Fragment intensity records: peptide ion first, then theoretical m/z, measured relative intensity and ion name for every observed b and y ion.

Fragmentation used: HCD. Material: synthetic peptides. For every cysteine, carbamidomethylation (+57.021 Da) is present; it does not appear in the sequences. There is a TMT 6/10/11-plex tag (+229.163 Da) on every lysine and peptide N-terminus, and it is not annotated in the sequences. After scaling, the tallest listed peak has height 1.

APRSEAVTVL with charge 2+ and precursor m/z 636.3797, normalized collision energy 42
132.1019/0.21 y1
231.1703/0.36 y2
301.2073/0.55 b1
385.7216/1.00 b5^2+
421.2401/0.70 b6^2+
470.7743/0.71 b7^2+
486.2797/0.04 y9^2+
521.2982/0.90 b8^2+
554.3612/0.07 b3
570.8323/0.20 b9^2+
641.3932/0.03 b4
770.4358/0.24 b5
841.4730/0.33 b6
940.5413/0.19 b7
971.5520/0.19 y9
1041.5890/0.21 b8

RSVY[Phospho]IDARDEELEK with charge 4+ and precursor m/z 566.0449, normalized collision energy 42
193.6393/0.19 b1^2+
237.1553/0.18 b2^2+
286.6895/0.19 b3^2+
376.2757/0.68 y1
386.2713/0.08 b1
408.2043/0.38 b4^2+
424.2217/0.07 b8^3+
462.5641/0.15 b9^3+
464.7464/0.09 b5^2+
505.3183/0.73 y2
505.5782/0.08 b10^3+
522.2598/0.78 b6^2+
548.5925/0.10 b11^3+
557.7784/0.13 b7^2+
572.3718/0.04 b3
574.3115/0.02 y7^2+
609.8300/1.00 y8^2+
618.4024/0.28 y3
629.3013/0.04 b13^3+
635.8290/0.03 b8^2+
667.3435/0.17 y9^2+
693.3424/0.05 b9^2+
723.8855/0.11 y10^2+
747.4450/0.09 y4
815.4014/0.06 b4
822.3850/0.10 b11^2+
845.4003/0.08 y11^2+
876.4876/0.06 y5
878.9271/0.03 b12^2+
894.9346/0.03 y12^2+
943.4484/0.03 b13^2+
991.5145/0.05 y6
1043.5125/0.09 b6

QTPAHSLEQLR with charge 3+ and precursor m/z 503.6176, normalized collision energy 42
175.1190/0.39 y1
288.2030/0.07 y2
358.2288/0.50 b1
382.7163/0.15 b5^2+
416.2616/0.24 y3
426.2323/0.15 b6^2+
441.7432/0.09 y7^2+
459.2765/1.00 b2
545.3042/0.22 y4
547.2956/0.04 b8^2+
556.3292/0.07 b3
627.3663/0.98 b4
658.3882/0.30 y5
745.4203/0.78 y6
882.4792/0.11 y7
953.5163/0.04 y8
1050.5691/0.02 y9

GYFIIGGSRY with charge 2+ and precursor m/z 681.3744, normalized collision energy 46
182.0812/0.03 y1
287.1917/0.36 b1
338.1823/0.05 y2
450.2550/0.72 b2
482.2358/0.04 y4
539.2573/0.08 y5
590.8375/0.01 b9^2+
597.3234/1.00 b3
652.3413/0.07 y6
710.4075/0.38 b4
765.4254/0.04 y7
823.4915/0.04 b5
880.5130/0.04 b6
912.4938/0.05 y8
937.5345/0.02 b7
1075.5571/0.01 y9

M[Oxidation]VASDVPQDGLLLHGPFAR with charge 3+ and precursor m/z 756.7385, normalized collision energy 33
175.1190/0.13 y1
246.1561/0.03 y2
342.6824/0.40 y6^2+
377.2056/0.05 b1
399.2245/0.12 y7^2+
455.7665/0.11 y8^2+
476.2740/0.10 b2
490.2773/0.16 y4
512.3085/0.02 y9^2+
540.8193/0.17 y10^2+
547.2987/0.81 y5
598.3328/0.06 y11^2+
634.3431/0.04 b4
662.3621/0.03 y12^2+
684.3576/0.80 y6
710.8884/0.53 y13^2+
749.3701/0.70 b5
760.4226/0.06 y14^2+
797.4417/0.42 y7
848.4385/1.00 b6
861.4521/0.04 y16^2+
889.9691/0.03 b15^2+
910.5258/0.28 y8
1023.6098/0.04 y9
1047.5482/0.01 b18^2+
1073.5498/0.01 b8
1080.6312/0.14 y10
1188.5768/0.04 b9
1195.6582/0.14 y11
1245.5983/0.03 b10
1323.7168/0.05 y12
1358.6824/0.03 b11
1420.7695/0.09 y13
1584.8505/0.02 b13

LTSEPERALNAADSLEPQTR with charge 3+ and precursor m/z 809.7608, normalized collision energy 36
175.1190/0.32 y1
276.1666/0.05 y2
343.2543/0.27 b1
444.3019/0.14 b2
501.2780/1.00 y4
521.7902/0.14 b7^2+
531.3340/0.09 b3
630.3206/0.09 y5
660.3766/0.64 b4
670.8722/0.14 b10^2+
706.3907/0.09 b11^2+
741.9093/0.09 b12^2+
743.4046/0.09 y6
771.4052/0.18 y14^2+
799.4228/0.73 b13^2+
830.4366/0.82 y7
842.9388/0.27 b14^2+
884.4528/0.41 y16^2+
886.4719/0.18 b6
899.4808/0.14 b15^2+
945.4636/0.18 y8
964.0021/0.55 b16^2+
992.4902/0.09 y18^2+
1016.5007/0.18 y9
1043.0140/0.23 y19^2+
1087.5378/0.18 y10
1127.0817/0.09 b19^2+
1201.5808/0.14 y11
1314.6648/0.05 y12
1385.7019/0.09 y13

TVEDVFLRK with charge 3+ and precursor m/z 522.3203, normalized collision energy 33
323.2341/0.02 y3^2+
331.2179/0.03 b1
376.2757/0.08 y1
396.7683/0.02 y4^2+
430.2863/0.02 b2
446.3025/1.00 y5^2+
503.8160/0.07 y6^2+
559.3289/0.04 b3
568.3373/0.02 y7^2+
595.3425/0.03 b8^2+
617.8715/0.05 y8^2+
674.3558/0.52 b4
773.4243/0.09 b5
920.4927/0.04 b6

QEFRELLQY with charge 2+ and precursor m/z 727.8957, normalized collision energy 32
310.1397/0.12 y2
358.2288/0.20 b1
395.7241/0.10 b4^2+
423.2238/0.03 y3
460.2454/0.18 b5^2+
487.2714/0.37 b2
516.7874/0.20 b6^2+
573.3295/0.33 b7^2+
634.3398/0.08 b3
637.3588/1.00 b8^2+
790.4409/0.03 b4
821.4516/0.04 y6
919.4835/0.04 b5
968.5200/0.34 y7
1032.5675/0.10 b6
1097.5626/0.19 y8
1145.6516/0.18 b7
1273.7102/0.04 b8